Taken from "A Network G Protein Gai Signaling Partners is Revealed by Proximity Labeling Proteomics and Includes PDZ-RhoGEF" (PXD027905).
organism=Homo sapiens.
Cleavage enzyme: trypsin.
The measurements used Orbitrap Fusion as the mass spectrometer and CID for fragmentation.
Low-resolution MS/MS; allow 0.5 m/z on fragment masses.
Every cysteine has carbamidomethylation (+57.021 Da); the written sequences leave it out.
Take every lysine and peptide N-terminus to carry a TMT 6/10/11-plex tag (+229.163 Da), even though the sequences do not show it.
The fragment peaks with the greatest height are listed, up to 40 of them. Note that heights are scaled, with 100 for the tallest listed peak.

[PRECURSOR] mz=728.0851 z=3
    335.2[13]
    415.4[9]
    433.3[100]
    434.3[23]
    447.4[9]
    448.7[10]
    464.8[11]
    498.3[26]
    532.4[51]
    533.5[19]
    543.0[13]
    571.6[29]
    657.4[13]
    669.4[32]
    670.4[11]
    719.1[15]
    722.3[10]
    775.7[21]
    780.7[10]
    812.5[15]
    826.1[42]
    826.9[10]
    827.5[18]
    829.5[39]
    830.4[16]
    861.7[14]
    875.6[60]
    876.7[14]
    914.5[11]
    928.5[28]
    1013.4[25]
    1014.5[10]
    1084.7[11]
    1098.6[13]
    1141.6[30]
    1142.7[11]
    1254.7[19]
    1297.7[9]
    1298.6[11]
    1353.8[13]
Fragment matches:
335.2: y4^2
415.4: y5^2
433.3: y2
434.3: y2 isotope
464.8: y6^2
498.3: b8-H2O^2
532.4: y3
533.5: y3 isotope
543.0: b9^2
571.6: y15^3 or b10^2
657.4: b4
669.4: y4
670.4: y4 isotope
722.3: p-H2O^3
826.1: b14^2
827.5: b6
829.5: y5
830.4: y5 isotope
875.6: b15^2
914.5: b7
928.5: y6
1084.7: b9
1098.6: y8
1141.6: b10
1142.7: b10 isotope
1254.7: b11
1353.8: b12
Proposed peptide: LQGEGLSVAGIVCHVGK
How sure: 99%
Modified residues: only the fixed ones
Elemental formula: C90[13C]8H166N24[15N]2O27S
Calculated monoisotopic mass: 2181.2346 Da
Intensity explained: 79%
Cleavages seen: 10 of 16
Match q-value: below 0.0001
Source protein: Dehydrogenase/reductase SDR family member 2, mitochondrial (DHRS2, Q13268)
Organism: Homo sapiens
Precursor neutral mass: 2181.233 Da
Residues whose order the peaks leave open: L1-E4, G5-L6, V8-A9, G16-K17